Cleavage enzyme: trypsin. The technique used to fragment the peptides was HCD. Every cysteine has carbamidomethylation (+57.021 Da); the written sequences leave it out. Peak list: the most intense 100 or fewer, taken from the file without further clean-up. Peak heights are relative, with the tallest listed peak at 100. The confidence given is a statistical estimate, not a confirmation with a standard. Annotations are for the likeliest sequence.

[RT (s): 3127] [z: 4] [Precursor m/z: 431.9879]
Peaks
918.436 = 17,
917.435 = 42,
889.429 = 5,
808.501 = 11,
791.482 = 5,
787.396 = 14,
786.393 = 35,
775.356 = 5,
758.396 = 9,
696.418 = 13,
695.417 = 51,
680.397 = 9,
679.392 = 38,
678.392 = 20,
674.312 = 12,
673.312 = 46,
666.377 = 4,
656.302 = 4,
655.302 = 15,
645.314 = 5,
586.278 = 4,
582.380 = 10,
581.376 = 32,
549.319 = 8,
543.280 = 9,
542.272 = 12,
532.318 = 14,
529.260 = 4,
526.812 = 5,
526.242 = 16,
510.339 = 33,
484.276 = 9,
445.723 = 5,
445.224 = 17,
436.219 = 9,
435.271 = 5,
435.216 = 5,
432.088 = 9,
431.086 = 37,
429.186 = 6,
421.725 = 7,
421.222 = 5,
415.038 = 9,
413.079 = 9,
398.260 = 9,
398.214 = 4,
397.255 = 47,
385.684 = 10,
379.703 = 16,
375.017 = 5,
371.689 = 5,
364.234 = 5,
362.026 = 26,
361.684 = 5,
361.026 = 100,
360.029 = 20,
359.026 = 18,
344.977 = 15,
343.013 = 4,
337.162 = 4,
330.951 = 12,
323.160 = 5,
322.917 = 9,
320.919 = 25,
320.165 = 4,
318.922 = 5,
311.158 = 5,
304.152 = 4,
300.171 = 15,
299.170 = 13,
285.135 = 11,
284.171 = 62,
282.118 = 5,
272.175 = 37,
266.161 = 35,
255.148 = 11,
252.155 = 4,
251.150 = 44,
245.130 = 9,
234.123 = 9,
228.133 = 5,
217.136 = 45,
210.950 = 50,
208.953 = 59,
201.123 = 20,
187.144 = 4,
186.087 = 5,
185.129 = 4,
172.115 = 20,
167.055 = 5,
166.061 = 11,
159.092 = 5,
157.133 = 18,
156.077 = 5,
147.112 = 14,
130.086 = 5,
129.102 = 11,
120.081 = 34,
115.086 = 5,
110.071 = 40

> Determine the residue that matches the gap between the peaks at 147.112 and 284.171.
That is a gap of 137.059, so it matches histidine (H) (residue mass 137.059).

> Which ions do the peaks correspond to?
ion	m/z
y1	147.11
y2	284.17
y3	397.26
y4	510.34
y5	581.38
y6	695.42
y7	808.50
y9^2	526.81
b2	245.13
b4	529.26
b5	586.28
b6	673.31
b6^2	337.16
b7^2	385.68
b8	917.44
y1-H2O	129.10
y1-NH3	130.09
y2-H2O	266.16
y6-NH3	678.39
y7-NH3	791.48
b6-H2O	655.30
a2	217.14
a6	645.31
HGS internal	282.12
INA internal	299.17
IIH internal	364.23
FHGS internal	429.19
AIIH internal	435.27
Imm-H	110.07
Imm-F	120.08
y3 M+1	398.26
y5 M+1	582.38
b6-H2O M+1	656.30
b6 M+1	674.31
y6 M+1	696.42
b8 M+1	918.44

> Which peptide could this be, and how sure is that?
MLFHGSPFINAIIHK [99%]